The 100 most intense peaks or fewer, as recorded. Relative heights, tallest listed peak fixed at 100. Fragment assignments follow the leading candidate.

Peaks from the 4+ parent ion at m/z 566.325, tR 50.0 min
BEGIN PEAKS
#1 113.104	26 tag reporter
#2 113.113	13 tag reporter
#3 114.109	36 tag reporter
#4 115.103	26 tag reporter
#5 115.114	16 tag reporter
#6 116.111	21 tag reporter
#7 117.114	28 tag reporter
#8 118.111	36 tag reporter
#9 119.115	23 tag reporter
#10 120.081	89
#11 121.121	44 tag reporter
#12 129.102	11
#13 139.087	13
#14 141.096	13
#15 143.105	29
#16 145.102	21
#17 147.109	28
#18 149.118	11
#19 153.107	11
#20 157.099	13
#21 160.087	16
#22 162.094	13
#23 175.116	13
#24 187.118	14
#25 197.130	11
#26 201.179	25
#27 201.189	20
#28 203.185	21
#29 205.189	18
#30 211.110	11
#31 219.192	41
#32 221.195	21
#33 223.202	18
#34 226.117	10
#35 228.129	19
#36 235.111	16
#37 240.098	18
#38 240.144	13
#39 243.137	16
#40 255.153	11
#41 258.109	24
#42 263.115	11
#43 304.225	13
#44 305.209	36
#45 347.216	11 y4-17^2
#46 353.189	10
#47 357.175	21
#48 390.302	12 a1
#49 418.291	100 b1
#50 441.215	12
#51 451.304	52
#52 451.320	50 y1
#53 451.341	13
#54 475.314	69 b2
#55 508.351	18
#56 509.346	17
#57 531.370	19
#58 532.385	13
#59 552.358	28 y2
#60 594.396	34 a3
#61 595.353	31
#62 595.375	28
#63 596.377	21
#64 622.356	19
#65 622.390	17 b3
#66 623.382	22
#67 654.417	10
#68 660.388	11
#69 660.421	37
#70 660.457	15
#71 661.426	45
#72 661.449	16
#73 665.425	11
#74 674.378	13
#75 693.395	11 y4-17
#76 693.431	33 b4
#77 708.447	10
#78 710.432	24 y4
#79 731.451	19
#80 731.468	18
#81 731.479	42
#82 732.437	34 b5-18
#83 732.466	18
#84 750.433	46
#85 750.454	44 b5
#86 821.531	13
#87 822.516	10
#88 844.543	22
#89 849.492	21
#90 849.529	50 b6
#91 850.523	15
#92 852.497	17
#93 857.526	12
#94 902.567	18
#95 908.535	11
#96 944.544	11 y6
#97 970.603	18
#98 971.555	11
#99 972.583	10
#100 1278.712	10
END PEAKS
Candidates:
* (itraq8)-LGFAGVVQEISFGTTK(itraq8), probability 0.99
PTMs: an iTRAQ 8-plex tag on the N-terminus and an iTRAQ 8-plex tag on K16
Molecular formula: C90[13C]14H168N24[15N]2O29
Theoretical neutral mass: 2261.2881 Da
Bond coverage: 10 of 15
Residues the ladder does not order: V7-I10, S11-F12, G13-T14

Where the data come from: The sample under study is from Mus musculus. Sample details: material: cultured fibroblast cells; time: 24 h treatment; medium: DMEM with 10% fetal bovine serum; mixed in run: normal NIH-3T3 and Ras-transformed NIH-3T3 cells treated with vehicle (DMSO), geldanamycin, PU-H71 or pochoxime A. enzyme=trypsin. Measurements were performed with TripleTOF 5600 as the instrument.